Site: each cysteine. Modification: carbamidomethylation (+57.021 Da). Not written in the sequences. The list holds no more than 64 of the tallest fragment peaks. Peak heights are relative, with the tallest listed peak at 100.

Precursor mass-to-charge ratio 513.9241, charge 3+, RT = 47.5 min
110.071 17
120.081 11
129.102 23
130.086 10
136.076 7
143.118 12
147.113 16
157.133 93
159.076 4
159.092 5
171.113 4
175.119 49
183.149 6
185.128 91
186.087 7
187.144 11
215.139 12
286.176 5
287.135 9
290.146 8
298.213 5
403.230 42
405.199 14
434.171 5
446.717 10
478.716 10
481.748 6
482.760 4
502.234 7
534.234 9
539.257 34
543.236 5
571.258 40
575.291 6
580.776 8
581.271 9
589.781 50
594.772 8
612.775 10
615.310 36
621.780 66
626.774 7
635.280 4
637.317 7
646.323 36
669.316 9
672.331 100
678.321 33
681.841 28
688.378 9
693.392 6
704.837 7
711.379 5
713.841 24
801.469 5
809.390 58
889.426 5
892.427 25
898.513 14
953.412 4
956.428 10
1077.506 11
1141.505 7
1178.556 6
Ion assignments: 175.119 [y1]; 290.146 [y2]; 403.230 [y3]; 615.310 [y5]; 672.331 [y6]; 809.390 [y7]; 405.199 [y7^2+]; 956.428 [y8]; 478.716 [y8^2+]; 1141.505 [y10]; 571.258 [y10^2+]; 621.780 [y11^2+]; 678.321 [y12^2+]; 713.841 [y13^2+]; 185.128 [b2]; 298.213 [b3]; 892.427 [y8-CH4SO]; 446.717 [y8-CH4SO^2+]; 534.234 [y9-NH3^2+]; 1077.506 [y10-CH4SO]; 539.257 [y10-CH4SO^2+]; 1178.556 [y11-CH4SO]; 589.781 [y11-CH4SO^2+]; 612.775 [y11-H2O^2+]; 646.323 [y12-CH4SO^2+]; 669.316 [y12-H2O^2+]; 681.841 [y13-CH4SO^2+]; 704.837 [y13-H2O^2+]; 157.133 [a2]; 159.076 [int. TG]; 186.087 [int. GQ]; 187.144 [int. LT-CO]; 215.139 [int. LT]; 286.176 [int. ALT]; 287.135 [int. TGQ]; 434.171 [int. TGQM(+15.99)]; 110.071 [Imm-H]
Best match: IALTGQM(+15.99)HGPDLDR (0.99)
Share of listed intensity explained: 82%
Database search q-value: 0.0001
Protein match: Glutamate--tRNA ligase (gltX, A0A857DG48)
Location: 450-463
Neutral mass: 1538.750 Da

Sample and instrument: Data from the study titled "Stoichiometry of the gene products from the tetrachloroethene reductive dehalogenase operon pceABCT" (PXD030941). Organism of origin: Dehalobacter restrictus. Digestion was done with trypsin. Fragmentation was carried out by HCD, with Orbitrap Exploris 480 as the instrument.